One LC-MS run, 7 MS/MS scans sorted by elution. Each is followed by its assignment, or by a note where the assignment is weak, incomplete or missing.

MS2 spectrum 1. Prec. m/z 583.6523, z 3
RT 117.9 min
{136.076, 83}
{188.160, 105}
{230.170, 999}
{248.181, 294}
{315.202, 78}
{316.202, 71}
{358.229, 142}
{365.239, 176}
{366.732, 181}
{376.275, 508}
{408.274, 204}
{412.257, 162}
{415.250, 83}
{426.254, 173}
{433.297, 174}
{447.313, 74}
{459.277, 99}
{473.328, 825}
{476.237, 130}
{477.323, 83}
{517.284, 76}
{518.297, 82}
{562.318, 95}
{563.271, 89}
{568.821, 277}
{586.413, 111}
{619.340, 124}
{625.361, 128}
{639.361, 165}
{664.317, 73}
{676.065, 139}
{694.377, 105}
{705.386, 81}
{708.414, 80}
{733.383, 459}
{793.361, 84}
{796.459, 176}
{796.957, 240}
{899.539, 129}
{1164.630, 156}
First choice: [+229.1629]-QGFGNVATNTD[-18.0106]GK[+229.1629], probability 0.70; else [+229.1629]-QGFGNVAT[-18.0106]NTDGK[+229.1629], probability 0.10; else [+229.1629]-QGFGNVATNT[-18.0106]DGK[+229.1629], probability 0.10; else none of these, probability 0.10
Annotated peaks, assuming the first:
m/z 376.275: y1
m/z 433.297: y2
m/z 358.229: b1
m/z 415.250: b2
m/z 562.318: b3
m/z 619.340: b4
m/z 733.383: b5
m/z 705.386: a5
m/z 230.170: cleaved tag

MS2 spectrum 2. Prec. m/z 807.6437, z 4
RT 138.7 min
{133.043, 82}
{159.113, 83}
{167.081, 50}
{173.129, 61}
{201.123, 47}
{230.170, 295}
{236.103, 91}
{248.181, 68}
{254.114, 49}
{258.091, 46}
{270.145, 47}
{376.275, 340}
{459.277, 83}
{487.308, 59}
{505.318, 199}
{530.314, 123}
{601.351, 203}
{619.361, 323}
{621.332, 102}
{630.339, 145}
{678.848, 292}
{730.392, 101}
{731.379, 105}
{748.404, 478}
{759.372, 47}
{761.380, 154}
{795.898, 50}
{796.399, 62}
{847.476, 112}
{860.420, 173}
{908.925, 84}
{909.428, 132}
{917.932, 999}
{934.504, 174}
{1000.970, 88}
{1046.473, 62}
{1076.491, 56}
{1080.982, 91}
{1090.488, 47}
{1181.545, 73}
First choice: [+229.1629]-TQAAC[+57.0215]PNIRN[+0.9840]SFEDPC[+57.0215]SLSVENEK[+229.1629] at M+2, probability 0.85; else [+229.1629]-TQAAC[+57.0215]PN[+0.9840]IRNSFEDPC[+57.0215]SLSVENEK[+229.1629] at M+2, probability 0.05
Share of listed intensity explained: 87%; Cleavages seen: 16 of 23
Annotated peaks, assuming the first:
m/z 376.275: y1
m/z 505.318: y2
m/z 619.361: y3
m/z 748.404: y4
m/z 847.476: y5
m/z 934.504: y6
m/z 459.277: b2
m/z 530.314: b3
m/z 601.351: b4
m/z 761.380: b5
m/z 621.332: b9++
m/z 678.848: b10++
m/z 795.898: b12++
m/z 860.420: b13++
m/z 917.932: b14++
m/z 1046.473: b16++
m/z 487.308: y2-H2O
m/z 730.392: y4-H2O
m/z 731.379: y4-NH3
m/z 908.925: b14-H2O++
m/z 909.428: b14-NH3++
m/z 1080.982: b17-H2O++
m/z 1181.545: b19-NH3++
m/z 173.129: int. SL-CO
m/z 201.123: int. SL
m/z 258.091: int. C[+57.0215]P
m/z 133.043: Imm-C(cam)
m/z 230.170: cleaved tag
m/z 796.399: b12++ M+1

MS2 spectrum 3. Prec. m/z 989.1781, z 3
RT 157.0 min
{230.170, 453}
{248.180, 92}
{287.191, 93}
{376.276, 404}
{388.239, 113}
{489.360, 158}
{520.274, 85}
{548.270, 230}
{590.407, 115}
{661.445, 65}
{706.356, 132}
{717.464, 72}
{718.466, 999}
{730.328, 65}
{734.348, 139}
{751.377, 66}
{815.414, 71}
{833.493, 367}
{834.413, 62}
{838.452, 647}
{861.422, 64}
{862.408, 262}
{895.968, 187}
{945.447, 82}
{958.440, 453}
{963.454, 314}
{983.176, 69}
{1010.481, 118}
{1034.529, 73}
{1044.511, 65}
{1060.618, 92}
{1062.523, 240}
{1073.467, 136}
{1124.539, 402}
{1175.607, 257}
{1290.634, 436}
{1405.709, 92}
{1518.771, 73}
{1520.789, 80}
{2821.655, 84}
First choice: [+229.1629]-GTC[+57.0215]WQTVIDGRC[+57.0215]EININ[+0.9840]GATLK[+229.1629], probability 0.99
Share of listed intensity explained: 83%; Cleavages seen: 17 of 21
Annotated peaks:
m/z 376.276: y1
m/z 489.360: y2
m/z 590.407: y3
m/z 661.445: y4
m/z 718.466: y5
m/z 833.493: y6
m/z 1060.618: y8
m/z 838.452: y13++
m/z 895.968: y14++
m/z 287.191: b1
m/z 388.239: b2
m/z 548.270: b3
m/z 734.348: b4
m/z 862.408: b5
m/z 963.454: b6
m/z 1062.523: b7
m/z 1175.607: b8
m/z 1290.634: b9
m/z 1010.481: b15++
m/z 1124.539: b17++
m/z 945.447: b6-H2O
m/z 1044.511: b7-H2O
m/z 520.274: a3
m/z 706.356: a4
m/z 834.413: a5
m/z 1034.529: a7
m/z 983.176: p-H2O+++
m/z 230.170: cleaved tag

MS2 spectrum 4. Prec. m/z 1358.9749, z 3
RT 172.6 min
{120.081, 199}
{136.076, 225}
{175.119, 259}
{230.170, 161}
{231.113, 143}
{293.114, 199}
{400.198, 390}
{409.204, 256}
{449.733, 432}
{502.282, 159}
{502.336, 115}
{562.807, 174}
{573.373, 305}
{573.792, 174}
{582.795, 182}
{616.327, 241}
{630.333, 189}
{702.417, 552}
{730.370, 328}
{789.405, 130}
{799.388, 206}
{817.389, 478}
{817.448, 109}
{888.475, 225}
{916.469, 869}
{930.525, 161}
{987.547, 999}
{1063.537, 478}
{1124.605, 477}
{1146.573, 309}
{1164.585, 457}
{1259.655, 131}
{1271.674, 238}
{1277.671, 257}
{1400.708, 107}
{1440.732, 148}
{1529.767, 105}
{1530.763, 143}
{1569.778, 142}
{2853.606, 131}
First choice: [+229.1629]-SGQNNSVFTLYELTNGEDTEDEEFHGLDEATLLR at M+2, probability 0.75; else [+229.1629]-SGQNNSVFTLYELTN[+0.9840]GEDTEDEEFHGLDEATLLR at M+1, probability 0.25
Annotated peaks, assuming the first:
m/z 175.119: y1
m/z 502.336: y4
m/z 573.373: y5
m/z 702.417: y6
m/z 817.448: y7
m/z 930.525: y8
m/z 987.547: y9
m/z 1124.605: y10
m/z 562.807: y10++
m/z 1271.674: y11
m/z 1400.708: y12
m/z 1529.767: y13
m/z 502.282: b3
m/z 616.327: b4
m/z 730.370: b5
m/z 916.469: b7
m/z 1063.537: b8
m/z 1164.585: b9
m/z 1277.671: b10
m/z 1440.732: b11
m/z 1569.778: b12
m/z 799.388: b6-H2O
m/z 1146.573: b9-H2O
m/z 1259.655: b10-H2O
m/z 888.475: a7
m/z 293.114: int. YE
m/z 120.081: Imm-F
m/z 136.076: Imm-Y
m/z 230.170: cleaved tag
m/z 1530.763: y13 M+1

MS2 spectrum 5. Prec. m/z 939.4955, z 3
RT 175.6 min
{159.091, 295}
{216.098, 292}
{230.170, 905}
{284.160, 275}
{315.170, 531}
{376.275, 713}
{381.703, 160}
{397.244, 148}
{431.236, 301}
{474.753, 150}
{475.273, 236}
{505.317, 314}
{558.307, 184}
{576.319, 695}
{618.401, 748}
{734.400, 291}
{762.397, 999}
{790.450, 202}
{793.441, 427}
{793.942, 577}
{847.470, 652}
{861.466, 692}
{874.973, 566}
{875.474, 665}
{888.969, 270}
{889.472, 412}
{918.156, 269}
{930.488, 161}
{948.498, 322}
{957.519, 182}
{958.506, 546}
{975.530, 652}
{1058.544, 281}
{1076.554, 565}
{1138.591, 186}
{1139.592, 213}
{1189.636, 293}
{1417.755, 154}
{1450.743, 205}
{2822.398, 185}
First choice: [+229.1629]-SGTTWVSQILDM[+15.9949]IYQGGDLEK[+229.1629] at M+1, probability 0.99
Share of listed intensity explained: 68%; Cleavages seen: 15 of 20
Annotated peaks:
m/z 376.275: y1
m/z 505.317: y2
m/z 618.401: y3
m/z 790.450: y5
m/z 847.470: y6
m/z 975.530: y7
m/z 1138.591: y8
m/z 475.273: b3
m/z 576.319: b4
m/z 762.397: b5
m/z 861.466: b6
m/z 948.498: b7
m/z 1076.554: b8
m/z 1189.636: b9
m/z 1417.755: b11
m/z 957.519: y7-H2O
m/z 958.506: y7-NH3
m/z 558.307: b4-H2O
m/z 930.488: b7-H2O
m/z 1058.544: b8-H2O
m/z 734.400: a5
m/z 216.098: int. SQ
m/z 159.091: Imm-W
m/z 230.170: cleaved tag
m/z 1139.592: y8 M+1

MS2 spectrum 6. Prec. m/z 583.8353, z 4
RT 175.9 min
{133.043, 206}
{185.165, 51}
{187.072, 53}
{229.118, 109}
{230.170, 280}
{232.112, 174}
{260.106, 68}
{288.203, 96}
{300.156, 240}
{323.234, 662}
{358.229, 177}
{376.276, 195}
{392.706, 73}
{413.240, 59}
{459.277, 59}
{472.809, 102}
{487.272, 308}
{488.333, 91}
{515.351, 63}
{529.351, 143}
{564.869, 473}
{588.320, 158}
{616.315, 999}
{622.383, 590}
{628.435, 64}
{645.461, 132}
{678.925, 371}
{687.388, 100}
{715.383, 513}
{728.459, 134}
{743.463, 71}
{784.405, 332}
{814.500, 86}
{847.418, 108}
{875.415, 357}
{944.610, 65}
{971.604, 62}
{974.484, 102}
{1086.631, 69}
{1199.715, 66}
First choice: [+229.1629]-QEEVC[+57.0215]VIDALLADIRK[+229.1629] at M+2, probability 0.99
Share of listed intensity explained: 90%; Cleavages seen: 12 of 15
Annotated peaks:
m/z 376.276: y1
m/z 645.461: y3
m/z 323.234: y3++
m/z 944.610: y6
m/z 472.809: y6++
m/z 529.351: y7++
m/z 564.869: y8++
m/z 622.383: y9++
m/z 678.925: y10++
m/z 728.459: y11++
m/z 358.229: b1
m/z 487.272: b2
m/z 616.315: b3
m/z 715.383: b4
m/z 875.415: b5
m/z 974.484: b6
m/z 515.351: y2-NH3
m/z 628.435: y3-NH3
m/z 743.463: y4-NH3
m/z 814.500: y5-NH3
m/z 459.277: a2
m/z 588.320: a3
m/z 687.388: a4
m/z 847.418: a5
m/z 187.072: int. DA
m/z 229.118: int. EV
m/z 232.112: int. VC[+57.0215]-CO
m/z 260.106: int. VC[+57.0215]
m/z 300.156: int. IDA
m/z 413.240: int. IDAL
m/z 133.043: Imm-C(cam)
m/z 230.170: cleaved tag

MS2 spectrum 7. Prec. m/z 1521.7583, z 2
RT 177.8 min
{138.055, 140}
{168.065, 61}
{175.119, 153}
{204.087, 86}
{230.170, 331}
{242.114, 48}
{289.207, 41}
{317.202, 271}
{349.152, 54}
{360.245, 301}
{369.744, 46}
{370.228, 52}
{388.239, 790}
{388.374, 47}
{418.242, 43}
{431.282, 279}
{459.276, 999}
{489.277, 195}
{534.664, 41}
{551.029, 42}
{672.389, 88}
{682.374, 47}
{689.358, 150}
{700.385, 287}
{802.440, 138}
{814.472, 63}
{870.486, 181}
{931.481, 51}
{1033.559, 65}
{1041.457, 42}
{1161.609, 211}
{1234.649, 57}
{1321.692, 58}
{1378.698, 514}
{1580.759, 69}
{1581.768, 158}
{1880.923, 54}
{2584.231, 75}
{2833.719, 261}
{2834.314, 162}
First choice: [+229.1629]-SAAPGSLGYQWLSDGSGVFEIAEASGVR at M+2, probability 0.90
Share of listed intensity explained: 83%; Cleavages seen: 16 of 27
Annotated peaks:
m/z 175.119: y1
m/z 418.242: y4
m/z 489.277: y5
m/z 689.358: y7
m/z 802.440: y8
m/z 931.481: y9
m/z 1234.649: y12
m/z 1378.698: y14
m/z 1580.759: y16
m/z 317.202: b1
m/z 388.239: b2
m/z 459.276: b3
m/z 700.385: b6
m/z 870.486: b8
m/z 1033.559: b9
m/z 1161.609: b10
m/z 370.228: b2-H2O
m/z 682.374: b6-H2O
m/z 289.207: a1
m/z 360.245: a2
m/z 431.282: a3
m/z 672.389: a6
m/z 242.114: int. PGS
m/z 349.152: int. GYQ
m/z 230.170: cleaved tag
m/z 1581.768: y16 M+1

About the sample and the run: Species sampled: Homo sapiens. Sample details: material: lung tissue; clinical group: never-smoker lung adenocarcinoma without EGFR or ALK alteration; extract: tryptic peptides, high-pH reversed-phase fraction, global proteome; fraction: 18. The peptides come from proteins digested with trypsin. Recorded with HCD fragmentation (instrument: Q Exactive).